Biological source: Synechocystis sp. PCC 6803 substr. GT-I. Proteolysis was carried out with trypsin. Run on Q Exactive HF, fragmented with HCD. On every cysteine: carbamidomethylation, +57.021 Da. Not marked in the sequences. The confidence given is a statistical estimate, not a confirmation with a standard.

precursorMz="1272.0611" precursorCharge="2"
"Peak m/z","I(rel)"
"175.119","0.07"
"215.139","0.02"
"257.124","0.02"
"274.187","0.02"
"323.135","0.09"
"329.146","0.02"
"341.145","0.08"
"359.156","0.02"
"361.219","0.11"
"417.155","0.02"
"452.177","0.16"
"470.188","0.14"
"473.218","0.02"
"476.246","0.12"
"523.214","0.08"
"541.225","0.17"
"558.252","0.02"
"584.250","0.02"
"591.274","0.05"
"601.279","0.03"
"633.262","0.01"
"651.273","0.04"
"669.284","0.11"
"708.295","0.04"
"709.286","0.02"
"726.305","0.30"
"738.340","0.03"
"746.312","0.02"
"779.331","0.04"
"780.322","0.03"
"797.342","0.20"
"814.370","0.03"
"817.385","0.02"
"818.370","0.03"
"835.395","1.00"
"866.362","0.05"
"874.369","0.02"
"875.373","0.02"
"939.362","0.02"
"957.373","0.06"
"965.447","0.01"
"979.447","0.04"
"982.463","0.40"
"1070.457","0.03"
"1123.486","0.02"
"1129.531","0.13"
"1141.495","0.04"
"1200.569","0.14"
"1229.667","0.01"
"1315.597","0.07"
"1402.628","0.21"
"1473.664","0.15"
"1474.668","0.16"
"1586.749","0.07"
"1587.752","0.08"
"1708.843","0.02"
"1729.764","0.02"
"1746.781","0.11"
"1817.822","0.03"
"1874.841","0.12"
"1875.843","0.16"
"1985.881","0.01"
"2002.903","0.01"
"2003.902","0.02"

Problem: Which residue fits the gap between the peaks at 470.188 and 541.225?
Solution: The gap equals 71.037 and corresponds to alanine (A), which has a residue mass of 71.037.

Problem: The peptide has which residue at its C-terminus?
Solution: Arginine, symbol R.

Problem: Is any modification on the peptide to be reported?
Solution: Yep: cyclisation to pyroglutamate on the N-terminus.

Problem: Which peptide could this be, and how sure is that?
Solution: [-17.0265]-QAGTEAQGACLASDAFFPFDDSVR
Confidence in the match: confident

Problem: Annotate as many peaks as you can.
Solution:
835.395	y7
982.463	y8
726.305	b8
1402.628	y12
797.342	b9
541.225	b6
1474.668	y13 13C
1875.843	y17 13C
452.177	b5-H2O
1473.664	y13
1200.569	y10
470.188	b5
1129.531	y9
476.246	y4
1874.841	y17
1746.781	y15
361.219	y3
669.284	b7
323.135	b4-H2O
523.214	b6-H2O
1587.752	y14 13C
341.145	b4
1315.597	y11
175.119	y1
1586.749	y14
957.373	b10
591.274	y5
708.295	b8-H2O
1141.495	b12
651.273	b7-H2O
779.331	b9-H2O
1070.457	b11
818.370	y7-NH3
1817.822	y16
738.340	y6
780.322	b9-NH3
257.124	int AQG
2003.902	y18 13C
939.362	b10-H2O
817.385	y7-H2O
417.155	int QGAC
329.146	int EAQ
274.187	y2
359.156	int AGTE
1729.764	y15-NH3
1123.486	b12-H2O
2002.903	y18
1985.881	y18-NH3